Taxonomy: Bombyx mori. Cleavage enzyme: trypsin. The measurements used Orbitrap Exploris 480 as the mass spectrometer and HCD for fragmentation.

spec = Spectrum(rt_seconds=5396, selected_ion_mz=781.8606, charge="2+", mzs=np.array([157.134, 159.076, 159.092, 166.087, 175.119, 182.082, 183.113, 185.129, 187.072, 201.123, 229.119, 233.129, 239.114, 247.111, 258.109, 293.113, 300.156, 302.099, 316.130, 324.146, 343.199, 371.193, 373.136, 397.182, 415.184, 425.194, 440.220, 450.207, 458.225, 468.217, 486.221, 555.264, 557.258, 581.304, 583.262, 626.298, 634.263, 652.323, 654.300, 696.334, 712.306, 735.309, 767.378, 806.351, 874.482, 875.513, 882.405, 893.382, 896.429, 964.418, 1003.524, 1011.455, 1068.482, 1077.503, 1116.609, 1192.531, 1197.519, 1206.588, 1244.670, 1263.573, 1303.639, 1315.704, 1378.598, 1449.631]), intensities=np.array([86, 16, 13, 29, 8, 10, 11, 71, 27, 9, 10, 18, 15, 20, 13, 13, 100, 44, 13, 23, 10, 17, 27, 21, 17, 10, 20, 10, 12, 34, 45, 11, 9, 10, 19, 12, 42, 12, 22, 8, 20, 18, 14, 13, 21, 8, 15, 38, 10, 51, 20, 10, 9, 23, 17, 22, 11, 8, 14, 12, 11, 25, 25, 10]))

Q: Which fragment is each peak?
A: 182.082 is y1, 634.263 is y4, 735.309 is y5, 806.351 is y6, 893.382 is y7, 964.418 is y8, 1077.503 is y9, 1192.531 is y10, 1263.573 is y11, 1378.598 is y12, 1449.631 is y13, 185.129 is b2, 300.156 is b3, 371.193 is b4, 486.221 is b5, 293.113 is y2-H2O, 157.134 is a2, 343.199 is a4, 458.225 is a5, 159.076 is AS internal, 187.072 is AD internal, 201.123 is DL-CO internal, 229.119 is DL internal, 239.114 is TH internal, 258.109 is ADA internal, 302.099 is DAD internal, 316.130 is WE internal, 324.146 is HW internal, 373.136 is ADAD internal, 397.182 is SATH internal, 415.184 is DADL internal, 425.194 is THW internal, 159.092 is Imm-W

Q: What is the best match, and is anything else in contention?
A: LADADLASATHWEY
Probability: 99%
Probable co-eluting peptide: VM(ox)AGALEGEIFVGPR [z=2] - 175.119 is y1, 247.111 is b2, 874.482 is y8, 1003.524 is y9, 1116.609 is y10, 1244.670 is y12, 1315.704 is y13